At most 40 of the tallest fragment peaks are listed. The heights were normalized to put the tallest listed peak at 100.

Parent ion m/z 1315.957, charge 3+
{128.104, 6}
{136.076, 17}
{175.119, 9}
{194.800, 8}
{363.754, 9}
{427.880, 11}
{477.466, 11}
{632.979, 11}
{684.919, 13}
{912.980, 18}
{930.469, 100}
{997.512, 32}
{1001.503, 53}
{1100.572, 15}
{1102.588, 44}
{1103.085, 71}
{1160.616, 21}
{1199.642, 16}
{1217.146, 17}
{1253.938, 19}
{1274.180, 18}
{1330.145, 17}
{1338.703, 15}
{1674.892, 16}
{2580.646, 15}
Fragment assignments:
  175.119 y1 +R
  930.469 y8
  1001.503 y9 +A
  1100.572 y10 +V
  1199.642 y11 +V
  997.512 y19 2+
  1102.588 y21 2+ +PL
  136.076 Imm-Y
  1103.085 y21 2+ isotope
Match: AYGNC(cam)VTVC(cam)NMEN(deam)LDPLGIHTGESIVVAPSQTLNDR
Confidence: low, 55%
Other candidates: AYGN(deam)C(cam)VTVC(cam)NMENLDPLGIHTGESIVVAPSQTLNDR - very low, 15%; AYGNC(cam)VTVC(cam)N(deam)MENLDPLGIHTGESIVVAPSQTLNDR - very low, 15%
Source protein: Multifunctional protein CAD (CAD, P27708)
Position in protein: 608-643
Species: Homo sapiens

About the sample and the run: Sample origin: Homo sapiens. Ion dissociation was performed by HCD.